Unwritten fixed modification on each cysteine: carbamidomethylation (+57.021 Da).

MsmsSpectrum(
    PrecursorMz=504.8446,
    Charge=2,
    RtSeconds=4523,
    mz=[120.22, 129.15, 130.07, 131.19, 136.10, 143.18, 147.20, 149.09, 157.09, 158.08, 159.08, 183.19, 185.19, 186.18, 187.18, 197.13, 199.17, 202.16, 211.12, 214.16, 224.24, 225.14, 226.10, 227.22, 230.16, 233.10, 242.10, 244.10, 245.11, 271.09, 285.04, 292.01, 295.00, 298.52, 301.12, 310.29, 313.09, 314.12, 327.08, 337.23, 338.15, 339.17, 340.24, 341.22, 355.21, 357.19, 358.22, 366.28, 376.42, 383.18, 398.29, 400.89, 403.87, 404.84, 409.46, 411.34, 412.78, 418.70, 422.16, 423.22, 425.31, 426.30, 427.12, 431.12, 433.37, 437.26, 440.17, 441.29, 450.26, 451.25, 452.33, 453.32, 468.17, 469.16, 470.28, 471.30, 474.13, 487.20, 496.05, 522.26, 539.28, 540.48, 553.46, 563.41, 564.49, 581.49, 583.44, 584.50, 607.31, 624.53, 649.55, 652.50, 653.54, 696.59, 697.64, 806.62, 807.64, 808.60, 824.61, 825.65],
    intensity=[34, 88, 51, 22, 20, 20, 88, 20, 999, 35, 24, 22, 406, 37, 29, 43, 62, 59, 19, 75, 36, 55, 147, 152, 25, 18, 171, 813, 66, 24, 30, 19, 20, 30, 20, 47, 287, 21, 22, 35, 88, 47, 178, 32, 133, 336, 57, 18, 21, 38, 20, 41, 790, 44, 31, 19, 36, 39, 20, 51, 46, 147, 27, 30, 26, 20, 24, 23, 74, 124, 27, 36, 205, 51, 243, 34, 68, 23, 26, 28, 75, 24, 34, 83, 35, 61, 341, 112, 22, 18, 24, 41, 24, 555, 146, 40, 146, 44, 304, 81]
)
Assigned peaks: y1+ (147.20) | y2+ (244.10) | y3+ (357.19) | y4+ (470.28) | y5+ (583.44) | y6+ (696.59) | y7+ (824.61) | b2+ (185.19) | b3+ (313.09) | b4+ (426.30) | b5+ (539.28) | b6+ (652.50) | y1-H2O+ (129.15) | y2-H2O+ (226.10) | y2-NH3+ (227.22) | y3-NH3+ (340.24) | y7-NH3+ (807.64) | a2+ (157.09) | y3+ isotope (358.22) | b4+ isotope (427.12) | y4+ isotope (471.30) | b5+ isotope (540.48) | y5+ isotope (584.50) | y6+ isotope (697.64) | y7-NH3+ isotope (808.60) | y7+ isotope (825.65)
Peptide call: ALQLILLPK, 99%
Error: +0.3 ppm; Residues whose order the peaks leave open: A1-L2

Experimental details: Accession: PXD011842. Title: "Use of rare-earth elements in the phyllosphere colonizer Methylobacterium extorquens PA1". Source species: Methylorubrum extorquens PA1. Experimental condition: strain: PA1; material: bacterial cells. Cleavage enzyme: trypsin. Instrument: Orbitrap Fusion; fragmentation: HCD. The fragment scans are low resolution (about ±0.5 m/z).